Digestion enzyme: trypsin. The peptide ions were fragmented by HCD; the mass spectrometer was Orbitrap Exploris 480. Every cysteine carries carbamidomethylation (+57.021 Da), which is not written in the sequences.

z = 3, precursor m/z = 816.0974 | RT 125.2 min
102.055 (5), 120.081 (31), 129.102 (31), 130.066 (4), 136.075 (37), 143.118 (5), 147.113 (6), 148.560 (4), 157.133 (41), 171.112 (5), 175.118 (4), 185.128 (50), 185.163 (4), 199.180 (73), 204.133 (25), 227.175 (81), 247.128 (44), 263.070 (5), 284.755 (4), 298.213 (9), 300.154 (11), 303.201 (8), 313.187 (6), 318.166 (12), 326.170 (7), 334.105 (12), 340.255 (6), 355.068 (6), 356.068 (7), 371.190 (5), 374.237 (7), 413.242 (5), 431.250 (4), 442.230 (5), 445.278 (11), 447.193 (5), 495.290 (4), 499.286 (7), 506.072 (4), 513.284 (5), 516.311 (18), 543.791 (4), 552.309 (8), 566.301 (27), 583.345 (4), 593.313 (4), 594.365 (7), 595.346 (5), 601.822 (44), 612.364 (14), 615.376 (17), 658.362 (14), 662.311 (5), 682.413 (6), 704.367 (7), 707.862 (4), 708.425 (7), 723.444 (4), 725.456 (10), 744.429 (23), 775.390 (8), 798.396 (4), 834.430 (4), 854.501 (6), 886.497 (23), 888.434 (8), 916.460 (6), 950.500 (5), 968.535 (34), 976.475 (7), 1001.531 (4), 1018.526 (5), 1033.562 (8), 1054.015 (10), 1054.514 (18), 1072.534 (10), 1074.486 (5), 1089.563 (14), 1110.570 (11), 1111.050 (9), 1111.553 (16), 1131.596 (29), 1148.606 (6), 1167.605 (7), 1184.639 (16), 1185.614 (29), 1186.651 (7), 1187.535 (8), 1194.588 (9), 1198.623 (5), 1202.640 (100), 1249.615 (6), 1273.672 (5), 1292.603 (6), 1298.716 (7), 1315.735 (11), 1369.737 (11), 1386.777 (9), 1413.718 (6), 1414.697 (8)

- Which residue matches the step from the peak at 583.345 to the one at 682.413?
  The gap amounts to 99.068; the matching residue is valine (V) at residue mass 99.068.

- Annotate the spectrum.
  y2 +KG at 204.133 | y3 +V at 303.201 | y4 +A at 374.237 | y5 +A at 445.278 | y6 +A at 516.311 | y7 +V at 615.376 | y8 +E at 744.429 | y10 +AA at 886.497 | y11 +F at 1033.562 | y12 +D at 1148.606 | y21++ at 1054.015 | y22++ +L at 1110.570 | b2 +LL at 227.175 | b3 +L at 340.255 | b6 +GEG at 583.345 | b7 +V at 682.413 | b13 at 1413.718 | b17++ at 916.460 | b21++ at 1072.534 | y6-NH3 at 499.286 | a2 at 199.180 | internal-LGE at 300.154 | internal-VAAA at 313.187 | internal-AAEV at 371.190 | imm. E at 102.055 | imm. F at 120.081 | y21++ isotope at 1054.514

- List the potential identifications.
  - LLLGEGVEKEETDFAAEVAAAVKG (high)
Likely interfering peptide: LLANTVIENYAIAID (2+, m/z 816.95): y2 at 247.128 | b3 at 298.213 | y3 at 318.166 | y4 at 431.250 | b7 at 725.456 | b8 at 854.501 | b9 at 968.535 | b10 at 1131.596 | b11 at 1202.640